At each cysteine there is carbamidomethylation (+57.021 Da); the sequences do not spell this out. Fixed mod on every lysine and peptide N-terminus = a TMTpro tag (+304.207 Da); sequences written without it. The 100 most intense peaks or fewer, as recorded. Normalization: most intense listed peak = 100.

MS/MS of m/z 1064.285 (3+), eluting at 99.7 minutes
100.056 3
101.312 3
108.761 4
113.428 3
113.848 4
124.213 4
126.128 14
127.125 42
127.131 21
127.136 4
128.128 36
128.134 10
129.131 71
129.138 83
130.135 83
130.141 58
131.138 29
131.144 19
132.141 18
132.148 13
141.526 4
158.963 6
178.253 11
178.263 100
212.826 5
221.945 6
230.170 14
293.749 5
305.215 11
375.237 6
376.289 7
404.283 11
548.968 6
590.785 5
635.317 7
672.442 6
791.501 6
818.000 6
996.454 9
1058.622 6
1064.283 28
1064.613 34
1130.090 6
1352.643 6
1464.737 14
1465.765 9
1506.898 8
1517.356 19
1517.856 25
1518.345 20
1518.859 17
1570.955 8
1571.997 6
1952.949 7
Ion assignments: 130.135 (reporter) | 129.138 (reporter) | 129.131 (reporter) | 130.141 (reporter) | 127.125 (reporter) | 128.128 (reporter) | 1064.613 (parent³⁺ iso1) | 131.138 (reporter) | 1064.283 (parent³⁺) | 127.131 (reporter) | 131.144 (reporter) | 132.141 (reporter) | 1464.737 (y12) | 126.128 (reporter) | 132.148 (reporter) | 404.283 (b1) | 305.215 (intact tag) | 128.134 (reporter) | 996.454 (y8) | 635.317 (y5) | 376.289 (a1) | 375.237 (y3) | 1058.622 (parent-NH3³⁺) | 127.136 (reporter)
First choice: VTIKKEDLELIMTEMEISR - 90%
Monoisotopic mass: 3189.8174 Da; Bond coverage: 5 of 18; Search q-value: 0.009; Protein: Huntingtin-interacting protein K (Hypk, Q9CR41); Measured neutral mass: 3189.833 Da; Order taken from the database: T2-D7, L8-I11, M12-E14, M15-E16, I17-R19

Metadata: organism=Mus musculus. Conditions of this sample: material: heart. Cleaved with trypsin. Spectra from Orbitrap Fusion Lumos, fragmentation method HCD.